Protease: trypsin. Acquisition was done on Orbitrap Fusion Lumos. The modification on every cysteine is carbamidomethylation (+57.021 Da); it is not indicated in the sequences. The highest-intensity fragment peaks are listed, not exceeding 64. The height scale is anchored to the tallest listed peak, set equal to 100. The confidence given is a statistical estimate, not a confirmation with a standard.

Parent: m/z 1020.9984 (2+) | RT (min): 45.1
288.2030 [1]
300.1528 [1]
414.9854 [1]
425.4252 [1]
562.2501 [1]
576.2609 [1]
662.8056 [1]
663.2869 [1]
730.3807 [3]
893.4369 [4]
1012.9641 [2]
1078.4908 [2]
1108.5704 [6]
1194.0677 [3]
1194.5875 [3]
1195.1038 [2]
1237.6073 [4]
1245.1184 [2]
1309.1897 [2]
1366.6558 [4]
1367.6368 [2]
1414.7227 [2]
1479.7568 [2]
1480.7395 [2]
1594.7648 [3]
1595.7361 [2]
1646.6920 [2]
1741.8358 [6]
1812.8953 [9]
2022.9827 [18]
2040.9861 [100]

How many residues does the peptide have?
A total of 17 residues.

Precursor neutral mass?
2039.982 Da; that is (m/z − 1.00728) times 2.

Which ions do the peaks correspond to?
288.2030 → y_2
300.1528 → b_3
562.2501 → b_5
730.3807 → y_6
893.4369 → y_7
1108.5704 → y_9
1237.6073 → y_10
1366.6558 → y_11
1479.7568 → y_12
1594.7648 → y_13
1741.8358 → y_14
1812.8953 → y_15
2040.9861 → precursor

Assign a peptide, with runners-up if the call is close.
EVAFDLEESKYQNAELR 99%

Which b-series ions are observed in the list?
b3 and b5.